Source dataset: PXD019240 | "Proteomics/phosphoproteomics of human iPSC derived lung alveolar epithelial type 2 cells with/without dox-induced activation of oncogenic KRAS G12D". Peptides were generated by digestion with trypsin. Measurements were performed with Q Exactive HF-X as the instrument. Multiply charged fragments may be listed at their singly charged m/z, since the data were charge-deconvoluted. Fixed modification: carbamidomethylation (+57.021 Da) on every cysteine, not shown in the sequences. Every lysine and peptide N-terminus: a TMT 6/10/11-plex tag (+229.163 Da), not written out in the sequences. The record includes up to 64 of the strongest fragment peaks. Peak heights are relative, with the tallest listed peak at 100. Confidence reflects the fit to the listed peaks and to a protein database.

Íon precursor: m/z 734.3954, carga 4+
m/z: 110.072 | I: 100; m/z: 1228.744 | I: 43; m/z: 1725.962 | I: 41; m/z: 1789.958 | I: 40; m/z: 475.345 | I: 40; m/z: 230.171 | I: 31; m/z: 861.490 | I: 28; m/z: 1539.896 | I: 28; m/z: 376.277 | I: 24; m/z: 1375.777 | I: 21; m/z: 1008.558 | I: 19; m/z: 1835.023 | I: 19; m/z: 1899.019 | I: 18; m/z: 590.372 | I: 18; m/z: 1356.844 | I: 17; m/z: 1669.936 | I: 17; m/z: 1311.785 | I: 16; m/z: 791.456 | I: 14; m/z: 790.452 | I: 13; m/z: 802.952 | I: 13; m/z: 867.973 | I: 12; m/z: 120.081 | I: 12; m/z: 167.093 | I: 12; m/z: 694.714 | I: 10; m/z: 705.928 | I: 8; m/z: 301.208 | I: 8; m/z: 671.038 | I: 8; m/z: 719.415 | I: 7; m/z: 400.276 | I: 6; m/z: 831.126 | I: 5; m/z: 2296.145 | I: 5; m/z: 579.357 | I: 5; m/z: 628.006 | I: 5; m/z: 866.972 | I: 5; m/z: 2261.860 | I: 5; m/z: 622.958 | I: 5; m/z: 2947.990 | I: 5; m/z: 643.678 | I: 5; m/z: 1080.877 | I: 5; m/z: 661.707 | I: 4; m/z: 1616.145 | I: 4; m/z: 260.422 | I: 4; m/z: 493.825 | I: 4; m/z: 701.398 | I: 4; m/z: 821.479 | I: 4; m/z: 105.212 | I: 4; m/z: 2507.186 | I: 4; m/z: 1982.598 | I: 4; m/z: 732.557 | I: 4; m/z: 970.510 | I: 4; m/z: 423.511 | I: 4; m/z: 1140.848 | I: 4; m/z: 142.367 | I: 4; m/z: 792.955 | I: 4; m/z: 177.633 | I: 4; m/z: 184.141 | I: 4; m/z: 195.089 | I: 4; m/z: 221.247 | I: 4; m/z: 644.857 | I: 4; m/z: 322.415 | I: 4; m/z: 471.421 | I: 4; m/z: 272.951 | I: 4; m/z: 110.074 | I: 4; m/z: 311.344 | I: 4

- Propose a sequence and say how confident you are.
  1. AVTQKGNAM[Oxidation]VEEGHFAAEDVK (confidence 0.99)

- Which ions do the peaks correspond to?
  110.072: imm(H)
120.081: imm(F)
167.093: internal GH-28
195.089: internal GH
230.171: intact tag
301.208: b1
376.277: y1
400.276: b2
475.345: y2
493.825: b5^2
579.357: b7^2
590.372: y3
701.398: y4-18
719.415: y4
790.452: y5
791.456: y5+i
861.490: y6
866.972: b12^2
1008.558: y7
1228.744: b8
1311.785: b9-64
1375.777: b9
1539.896: b11-64
1725.962: b13-64
1789.958: b13

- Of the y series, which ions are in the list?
  y1, y2, y3, y4, y5, y6 and y7.

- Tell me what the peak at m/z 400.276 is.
  At m/z 400.276: b2, corresponding to the first 2 residues (AV), charge 1+.